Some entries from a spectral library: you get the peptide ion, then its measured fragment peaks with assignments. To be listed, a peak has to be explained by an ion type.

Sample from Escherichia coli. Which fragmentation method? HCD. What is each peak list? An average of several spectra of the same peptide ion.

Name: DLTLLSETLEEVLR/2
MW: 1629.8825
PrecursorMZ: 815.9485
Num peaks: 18
102.0550 16 E immonium
175.1192 73 y_1+
199.1805 15 internal-LL-CO
201.1234 87 a_2+
227.1760 11 internal-LL
229.1182 65 b_2+
271.1765 11 y_2-NH3+
288.2033 11 y_2+
312.1552 96 b_3-H2O+
330.1659 60 b_3+
425.2404 28 b_4-H2O+
516.3146 18 y_4+
645.3640 14 y_5+
859.4911 32 y_7+
988.5344 24 y_8+
1075.5624 100 y_9+
1188.6493 60 y_10+
1301.7413 17 y_11+
Probability: 0.99